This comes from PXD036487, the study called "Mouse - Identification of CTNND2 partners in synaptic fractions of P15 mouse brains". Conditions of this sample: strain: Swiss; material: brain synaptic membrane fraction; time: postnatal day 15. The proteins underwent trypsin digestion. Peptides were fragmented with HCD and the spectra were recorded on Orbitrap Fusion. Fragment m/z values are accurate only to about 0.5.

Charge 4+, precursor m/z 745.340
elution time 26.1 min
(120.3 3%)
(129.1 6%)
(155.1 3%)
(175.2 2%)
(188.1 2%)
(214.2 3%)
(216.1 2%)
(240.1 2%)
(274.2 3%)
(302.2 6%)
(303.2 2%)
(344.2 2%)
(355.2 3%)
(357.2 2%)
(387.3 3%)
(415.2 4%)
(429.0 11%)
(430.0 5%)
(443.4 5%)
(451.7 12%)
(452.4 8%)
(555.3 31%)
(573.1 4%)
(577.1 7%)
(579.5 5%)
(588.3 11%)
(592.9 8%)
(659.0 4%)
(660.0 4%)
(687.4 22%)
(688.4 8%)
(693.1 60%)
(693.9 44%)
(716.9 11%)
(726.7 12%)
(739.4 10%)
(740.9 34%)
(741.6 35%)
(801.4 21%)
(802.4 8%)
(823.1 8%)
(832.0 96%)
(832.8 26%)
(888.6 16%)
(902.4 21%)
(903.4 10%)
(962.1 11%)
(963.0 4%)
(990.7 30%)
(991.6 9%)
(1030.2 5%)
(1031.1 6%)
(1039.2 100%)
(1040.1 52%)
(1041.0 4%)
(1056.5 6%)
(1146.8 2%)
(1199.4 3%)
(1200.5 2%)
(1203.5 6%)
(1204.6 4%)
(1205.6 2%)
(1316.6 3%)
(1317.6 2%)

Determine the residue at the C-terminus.
The residue is arginine (R).

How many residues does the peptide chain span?
Number of residues: 25.

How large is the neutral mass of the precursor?
2977.331 Da [(m/z − 1.00728) × 4].

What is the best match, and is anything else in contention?
KENSEVNTPGFLPNHDHSEQYEHNR
Confidence: secure, 99%

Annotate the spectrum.
y17++ (1039.2); y13++ (832.0); y17+++ (693.1); precursor-H2O++++ (740.9); y4 (555.3); y16++ (990.7); b6 (687.4); b7 (801.4); b8 (902.4); y14++ (888.6); b8++ (451.7); y18+++ or y11++ (726.7); b5 (588.3); y15++ (962.1); b8 isotope (903.4); y13-H2O++ (823.1); b6 isotope (688.4); b7 isotope (802.4); b11 (1203.5); b10 (1056.5); b12++ (659.0); b11 isotope (1204.6); b12 (1316.6); y9 (1199.4); b3-NH3 (355.2); b2-H2O (240.1); b12 isotope (1317.6); y9 isotope (1200.5); y1 (175.2)

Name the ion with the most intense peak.
The m/z 1039.2 peak is y17++, meaning the last 17 residues (PGFLPNHDHSEQYEHNR), charge 2+.

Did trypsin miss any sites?
1 left uncut: after K1.

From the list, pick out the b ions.
b5, b6, b7, b8, b10, b11 and b12.

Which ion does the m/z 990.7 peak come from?
The signal at m/z 990.7 corresponds to y16++, namely the last 16 residues (GFLPNHDHSEQYEHNR), charge 2+.